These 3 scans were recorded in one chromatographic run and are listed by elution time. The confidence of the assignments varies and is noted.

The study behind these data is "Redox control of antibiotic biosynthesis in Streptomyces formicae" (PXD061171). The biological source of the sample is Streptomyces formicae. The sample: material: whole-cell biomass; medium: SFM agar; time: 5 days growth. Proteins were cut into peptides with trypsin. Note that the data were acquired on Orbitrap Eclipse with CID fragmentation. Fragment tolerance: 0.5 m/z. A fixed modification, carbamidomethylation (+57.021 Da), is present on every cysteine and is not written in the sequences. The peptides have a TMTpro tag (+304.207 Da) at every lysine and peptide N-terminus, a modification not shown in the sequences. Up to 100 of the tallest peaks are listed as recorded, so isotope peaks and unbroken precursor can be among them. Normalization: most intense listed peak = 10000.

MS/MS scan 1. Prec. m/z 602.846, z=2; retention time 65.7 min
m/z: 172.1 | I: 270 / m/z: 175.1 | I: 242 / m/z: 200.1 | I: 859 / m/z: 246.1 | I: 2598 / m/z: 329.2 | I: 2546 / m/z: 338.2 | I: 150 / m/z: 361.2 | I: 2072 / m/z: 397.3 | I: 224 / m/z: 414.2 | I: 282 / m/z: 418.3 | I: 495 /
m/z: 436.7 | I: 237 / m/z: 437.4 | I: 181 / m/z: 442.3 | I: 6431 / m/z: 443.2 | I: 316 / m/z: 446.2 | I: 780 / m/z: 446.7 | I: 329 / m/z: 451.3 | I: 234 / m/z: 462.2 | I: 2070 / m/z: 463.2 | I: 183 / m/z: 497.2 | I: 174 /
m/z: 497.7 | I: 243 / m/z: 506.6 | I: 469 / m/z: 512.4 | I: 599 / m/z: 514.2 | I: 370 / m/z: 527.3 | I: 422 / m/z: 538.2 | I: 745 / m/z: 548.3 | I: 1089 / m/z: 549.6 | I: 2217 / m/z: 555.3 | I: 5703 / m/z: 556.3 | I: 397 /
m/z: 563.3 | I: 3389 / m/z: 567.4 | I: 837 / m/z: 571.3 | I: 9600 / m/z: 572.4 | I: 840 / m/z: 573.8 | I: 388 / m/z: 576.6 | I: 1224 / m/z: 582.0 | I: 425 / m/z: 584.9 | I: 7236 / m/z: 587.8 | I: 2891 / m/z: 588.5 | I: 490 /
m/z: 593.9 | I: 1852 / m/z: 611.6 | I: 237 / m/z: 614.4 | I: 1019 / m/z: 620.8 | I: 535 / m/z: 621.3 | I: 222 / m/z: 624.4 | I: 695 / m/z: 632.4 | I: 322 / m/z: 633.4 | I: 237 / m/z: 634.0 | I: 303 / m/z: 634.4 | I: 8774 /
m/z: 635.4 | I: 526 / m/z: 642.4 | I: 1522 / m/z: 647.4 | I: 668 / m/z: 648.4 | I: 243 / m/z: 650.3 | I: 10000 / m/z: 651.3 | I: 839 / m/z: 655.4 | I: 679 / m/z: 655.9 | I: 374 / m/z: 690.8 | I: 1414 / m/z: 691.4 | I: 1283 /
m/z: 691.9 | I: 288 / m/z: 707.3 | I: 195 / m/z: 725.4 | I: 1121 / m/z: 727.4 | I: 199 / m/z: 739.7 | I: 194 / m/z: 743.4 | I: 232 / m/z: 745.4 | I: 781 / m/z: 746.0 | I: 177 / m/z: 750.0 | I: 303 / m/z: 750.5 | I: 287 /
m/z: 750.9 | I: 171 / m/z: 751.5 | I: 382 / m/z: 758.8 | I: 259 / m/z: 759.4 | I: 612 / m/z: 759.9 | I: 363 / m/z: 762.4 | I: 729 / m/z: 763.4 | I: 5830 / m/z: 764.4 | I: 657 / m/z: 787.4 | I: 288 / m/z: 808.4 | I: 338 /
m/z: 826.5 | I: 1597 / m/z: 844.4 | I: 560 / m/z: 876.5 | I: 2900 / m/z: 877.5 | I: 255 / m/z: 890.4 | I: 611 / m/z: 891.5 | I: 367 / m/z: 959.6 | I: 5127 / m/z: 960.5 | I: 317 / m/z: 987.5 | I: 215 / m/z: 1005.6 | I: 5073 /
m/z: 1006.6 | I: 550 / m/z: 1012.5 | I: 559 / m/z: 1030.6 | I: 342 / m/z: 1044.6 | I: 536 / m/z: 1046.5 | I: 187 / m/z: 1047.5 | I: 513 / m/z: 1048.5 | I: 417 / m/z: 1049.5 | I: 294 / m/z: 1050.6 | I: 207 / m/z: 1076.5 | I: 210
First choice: LTDPLDAR
Match probability: 25%
Other candidates: HVTTTWR (15%); something unlisted (60%)
The evidence is split between these peptides.
Measured neutral mass: 1203.677 Da
Fragment assignments (first sequence): 571.3: y5 | 634.4: b3 | 959.6: b6 | 246.1: y2 | 361.2: y3 | 593.9: prec-H2O(2+) | 826.5: b5-H2O | 572.4: y5 M+1 | 844.4: b5 | 635.4: b3 M+1 | 418.3: b1 | 1030.6: b7 | 960.5: b6 M+1 | 787.4: y7 | 175.1: y1

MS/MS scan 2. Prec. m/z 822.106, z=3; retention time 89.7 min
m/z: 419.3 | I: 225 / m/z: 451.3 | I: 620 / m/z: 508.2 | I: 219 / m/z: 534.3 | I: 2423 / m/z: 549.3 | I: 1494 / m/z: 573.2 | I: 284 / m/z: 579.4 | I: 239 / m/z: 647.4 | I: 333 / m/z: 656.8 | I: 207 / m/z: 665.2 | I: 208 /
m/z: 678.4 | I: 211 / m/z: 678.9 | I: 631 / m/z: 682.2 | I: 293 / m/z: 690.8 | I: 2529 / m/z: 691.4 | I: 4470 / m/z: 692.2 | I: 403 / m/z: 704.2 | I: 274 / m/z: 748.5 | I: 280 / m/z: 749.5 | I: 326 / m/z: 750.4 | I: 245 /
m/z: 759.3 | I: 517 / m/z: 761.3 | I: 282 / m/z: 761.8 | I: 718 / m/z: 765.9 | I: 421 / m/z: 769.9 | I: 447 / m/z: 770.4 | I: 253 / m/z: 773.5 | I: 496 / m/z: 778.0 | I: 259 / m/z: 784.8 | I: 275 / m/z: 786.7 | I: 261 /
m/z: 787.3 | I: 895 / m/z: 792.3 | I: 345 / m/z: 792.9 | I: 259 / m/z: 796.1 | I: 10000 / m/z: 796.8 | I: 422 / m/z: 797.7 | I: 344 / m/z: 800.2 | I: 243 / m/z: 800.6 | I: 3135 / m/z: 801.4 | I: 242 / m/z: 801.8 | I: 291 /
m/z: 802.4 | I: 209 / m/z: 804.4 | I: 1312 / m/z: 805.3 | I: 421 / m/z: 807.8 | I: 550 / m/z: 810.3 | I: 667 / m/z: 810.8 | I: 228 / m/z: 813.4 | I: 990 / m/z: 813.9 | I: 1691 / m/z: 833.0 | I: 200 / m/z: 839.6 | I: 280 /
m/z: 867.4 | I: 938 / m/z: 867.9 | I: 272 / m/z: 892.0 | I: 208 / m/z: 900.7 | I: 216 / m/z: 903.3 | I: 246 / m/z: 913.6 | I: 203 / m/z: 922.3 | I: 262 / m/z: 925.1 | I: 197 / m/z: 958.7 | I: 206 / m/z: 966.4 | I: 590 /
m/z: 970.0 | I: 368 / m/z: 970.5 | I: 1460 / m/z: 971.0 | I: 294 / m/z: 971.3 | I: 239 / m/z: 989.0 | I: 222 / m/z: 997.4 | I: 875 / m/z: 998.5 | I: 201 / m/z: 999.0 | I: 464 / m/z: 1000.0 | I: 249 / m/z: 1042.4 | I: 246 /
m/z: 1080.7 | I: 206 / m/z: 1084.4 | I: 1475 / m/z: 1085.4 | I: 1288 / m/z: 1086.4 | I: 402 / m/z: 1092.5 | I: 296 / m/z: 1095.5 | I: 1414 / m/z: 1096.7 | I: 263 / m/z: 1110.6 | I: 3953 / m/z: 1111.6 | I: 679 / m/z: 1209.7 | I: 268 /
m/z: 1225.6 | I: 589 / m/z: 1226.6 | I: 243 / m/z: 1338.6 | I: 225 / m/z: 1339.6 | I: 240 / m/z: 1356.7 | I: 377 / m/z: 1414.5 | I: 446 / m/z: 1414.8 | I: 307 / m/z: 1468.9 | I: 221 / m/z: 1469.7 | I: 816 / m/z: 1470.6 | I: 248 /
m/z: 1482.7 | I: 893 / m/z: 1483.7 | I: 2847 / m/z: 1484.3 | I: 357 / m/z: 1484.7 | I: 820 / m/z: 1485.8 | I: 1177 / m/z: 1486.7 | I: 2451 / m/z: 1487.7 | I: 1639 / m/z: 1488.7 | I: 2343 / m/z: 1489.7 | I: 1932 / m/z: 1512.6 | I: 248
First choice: unknown
Measured neutral mass: 2463.296 Da

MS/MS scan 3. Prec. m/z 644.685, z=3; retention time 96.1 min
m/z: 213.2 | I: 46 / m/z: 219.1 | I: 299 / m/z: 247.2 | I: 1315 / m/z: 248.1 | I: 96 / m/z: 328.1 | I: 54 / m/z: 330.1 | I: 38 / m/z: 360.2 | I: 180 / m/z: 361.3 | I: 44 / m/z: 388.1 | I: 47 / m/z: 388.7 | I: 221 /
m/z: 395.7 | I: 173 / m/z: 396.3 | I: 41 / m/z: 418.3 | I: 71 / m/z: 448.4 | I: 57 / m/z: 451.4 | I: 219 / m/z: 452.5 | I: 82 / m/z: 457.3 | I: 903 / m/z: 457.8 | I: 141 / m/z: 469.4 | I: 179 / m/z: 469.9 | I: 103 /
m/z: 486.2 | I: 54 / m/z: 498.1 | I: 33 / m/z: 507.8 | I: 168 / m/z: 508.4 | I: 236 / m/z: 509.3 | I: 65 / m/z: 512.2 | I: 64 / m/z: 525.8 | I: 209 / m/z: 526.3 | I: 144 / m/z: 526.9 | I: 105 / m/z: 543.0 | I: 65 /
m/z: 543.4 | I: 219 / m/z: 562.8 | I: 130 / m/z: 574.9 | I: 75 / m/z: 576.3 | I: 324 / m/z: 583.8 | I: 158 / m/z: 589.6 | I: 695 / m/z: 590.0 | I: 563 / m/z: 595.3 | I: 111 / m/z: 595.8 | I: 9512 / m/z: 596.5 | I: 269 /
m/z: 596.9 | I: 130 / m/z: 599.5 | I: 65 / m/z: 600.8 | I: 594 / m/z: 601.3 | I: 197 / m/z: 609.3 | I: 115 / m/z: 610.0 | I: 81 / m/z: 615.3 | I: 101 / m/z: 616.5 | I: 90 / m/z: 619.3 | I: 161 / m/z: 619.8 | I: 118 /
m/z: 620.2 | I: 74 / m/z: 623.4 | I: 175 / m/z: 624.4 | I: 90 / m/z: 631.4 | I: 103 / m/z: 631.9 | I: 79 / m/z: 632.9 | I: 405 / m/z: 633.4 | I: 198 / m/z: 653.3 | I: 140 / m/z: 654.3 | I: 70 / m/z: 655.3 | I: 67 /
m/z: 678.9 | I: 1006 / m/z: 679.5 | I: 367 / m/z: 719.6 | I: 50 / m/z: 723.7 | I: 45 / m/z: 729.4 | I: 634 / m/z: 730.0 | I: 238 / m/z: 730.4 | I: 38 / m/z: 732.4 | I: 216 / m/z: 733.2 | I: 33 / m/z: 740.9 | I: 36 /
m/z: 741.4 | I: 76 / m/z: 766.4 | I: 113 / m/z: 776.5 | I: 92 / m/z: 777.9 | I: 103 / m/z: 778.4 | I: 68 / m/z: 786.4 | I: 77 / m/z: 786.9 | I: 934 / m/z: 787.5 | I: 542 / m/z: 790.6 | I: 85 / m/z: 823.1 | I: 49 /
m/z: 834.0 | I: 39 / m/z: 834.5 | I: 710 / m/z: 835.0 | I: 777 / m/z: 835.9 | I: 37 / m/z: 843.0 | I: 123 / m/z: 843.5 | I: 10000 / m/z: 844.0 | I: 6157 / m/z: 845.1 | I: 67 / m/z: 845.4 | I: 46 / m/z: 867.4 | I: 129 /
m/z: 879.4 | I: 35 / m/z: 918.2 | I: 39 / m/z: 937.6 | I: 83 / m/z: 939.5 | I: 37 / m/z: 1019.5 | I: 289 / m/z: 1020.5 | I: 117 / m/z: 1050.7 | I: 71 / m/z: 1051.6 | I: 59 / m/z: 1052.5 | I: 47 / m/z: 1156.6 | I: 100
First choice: unknown
Measured neutral mass: 1931.033 Da